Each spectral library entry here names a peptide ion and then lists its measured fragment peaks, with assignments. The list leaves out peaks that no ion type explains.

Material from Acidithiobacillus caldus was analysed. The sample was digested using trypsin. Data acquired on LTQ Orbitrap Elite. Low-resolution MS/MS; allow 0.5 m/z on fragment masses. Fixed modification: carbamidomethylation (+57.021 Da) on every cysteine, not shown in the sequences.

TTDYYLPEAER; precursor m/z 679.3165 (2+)
453.24 11 a(4)
504.30 14 y(4)
601.36 100 y(5)
644.33 20 b(5)
670.44 50 p-18^2+
714.46 42 y(6)
739.40 22 b(6)-18
757.44 40 b(6)
877.53 33 y(7)
1040.59 11 y(8)
1155.61 14 y(9)
ID confidence: 0.99

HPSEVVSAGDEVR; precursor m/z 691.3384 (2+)
235.07 9 b(2)
274.14 3 y(2)
403.18 2 y(3)
575.27 2 y(5)
622.84 10 y(12)^2+
682.36 100 p-18^2+
733.40 3 y(7)
832.44 3 y(8)
931.47 1 y(9)
1060.52 3 y(10)
1061.50 1 y(10) 13C
1090.50 2 b(11)-18
1129.51 3 y(11)-18
1147.54 17 y(11)
1148.58 10 y(11) 13C
1244.55 1 y(12)
ID confidence: 0.99

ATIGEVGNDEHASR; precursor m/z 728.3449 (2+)
262.11 5 y(2)
333.15 6 y(3)
454.21 9 b(5)-18
470.22 10 y(4)
472.24 5 b(5)
492.74 3 y(9)^2+
553.29 15 b(6)-18
571.28 5 b(6)
585.75 31 y(11)^2+
599.28 12 y(5)
642.34 38 y(12)^2+
692.82 8 y(13)^2+
719.34 46 p-18^2+
828.35 15 y(7)
868.30 4 y(8)-17
885.38 100 y(8)
886.36 29 y(8) 13C
984.43 44 y(9)
985.45 20 y(9) 13C
986.42 3 b(10)
1113.47 6 y(10)
1114.46 3 y(10) 13C
1123.50 8 b(11)
1124.45 7 b(11) 13C
1170.51 16 y(11)
1171.50 8 y(11) 13C
1194.46 8 b(12)
1195.47 6 b(12) 13C
ID confidence: 0.99

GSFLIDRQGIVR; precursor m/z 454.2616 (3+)
274.08 14 b(3)-18 or y(2)
292.09 8 b(3)
364.72 8 y(6)^2+
395.16 8 b(7)^2+
405.22 20 b(4)
406.23 49 y(10)^3+
422.24 44 y(7)^2+
448.25 42 p-18^3+
478.79 100 y(8)^2+
518.35 10 b(5)
535.34 53 y(9)^2+
544.30 6 b(10)^2+
572.37 6 y(5)
608.89 30 y(10)^2+
633.39 4 b(6)
634.39 1 b(6) 13C
789.43 1 b(7)
ID confidence: 0.99